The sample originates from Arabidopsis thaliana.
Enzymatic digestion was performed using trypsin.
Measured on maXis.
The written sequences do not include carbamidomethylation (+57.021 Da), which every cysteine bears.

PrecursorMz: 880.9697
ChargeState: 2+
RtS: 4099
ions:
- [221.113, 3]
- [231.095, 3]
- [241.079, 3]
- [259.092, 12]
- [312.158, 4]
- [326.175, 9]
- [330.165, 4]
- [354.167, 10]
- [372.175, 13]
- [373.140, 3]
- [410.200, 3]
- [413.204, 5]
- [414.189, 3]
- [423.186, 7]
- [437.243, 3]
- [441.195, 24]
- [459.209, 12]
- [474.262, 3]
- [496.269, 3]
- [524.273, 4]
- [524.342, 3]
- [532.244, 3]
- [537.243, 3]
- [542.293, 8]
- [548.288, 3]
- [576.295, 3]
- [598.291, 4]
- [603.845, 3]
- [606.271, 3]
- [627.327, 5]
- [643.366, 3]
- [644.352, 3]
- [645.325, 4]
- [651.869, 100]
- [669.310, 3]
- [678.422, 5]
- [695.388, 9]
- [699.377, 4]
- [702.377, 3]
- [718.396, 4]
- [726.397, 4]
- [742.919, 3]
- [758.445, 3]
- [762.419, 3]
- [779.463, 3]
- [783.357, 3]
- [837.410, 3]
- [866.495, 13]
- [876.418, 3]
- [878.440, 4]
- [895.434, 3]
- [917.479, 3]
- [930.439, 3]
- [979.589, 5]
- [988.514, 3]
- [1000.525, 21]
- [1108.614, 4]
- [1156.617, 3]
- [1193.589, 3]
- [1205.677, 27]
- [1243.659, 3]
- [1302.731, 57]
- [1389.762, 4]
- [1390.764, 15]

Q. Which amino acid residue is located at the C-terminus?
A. Lysine (K)

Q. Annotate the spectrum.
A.
m/z 231.095: a_2
m/z 241.079: b_2-H2O
m/z 259.092: b_2
m/z 312.158: int EIS-H2O
m/z 330.165: int EIS
m/z 354.167: b_3-H2O
m/z 372.175: b_3
m/z 437.243: int PPEI
m/z 441.195: b_4-H2O
m/z 459.209: b_4
m/z 524.273: int PPEIS
m/z 643.366: y_12-NH3++
m/z 651.869: y_12++
m/z 678.422: y_6
m/z 695.388: y_13++
m/z 742.919: y_14-H2O++
m/z 779.463: y_7
m/z 866.495: y_8
m/z 895.434: b_8
m/z 979.589: y_9
m/z 1108.614: y_10
m/z 1205.677: y_11
m/z 1302.731: y_12
m/z 1389.762: y_13

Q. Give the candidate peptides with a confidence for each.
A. EEISPPEISTFASLLK (confidence 99%)

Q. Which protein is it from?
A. Neurochondrin family protein (At4g32050, A0A654FUU3), residues 513 to 528; number of other genes with the same peptide: 3.

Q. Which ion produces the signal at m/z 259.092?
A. The m/z 259.092 peak is b_2, meaning the first 2 residues (EE), charge 1+.

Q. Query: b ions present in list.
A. b2, b3, b4 and b8.

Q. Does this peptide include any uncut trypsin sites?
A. There are none.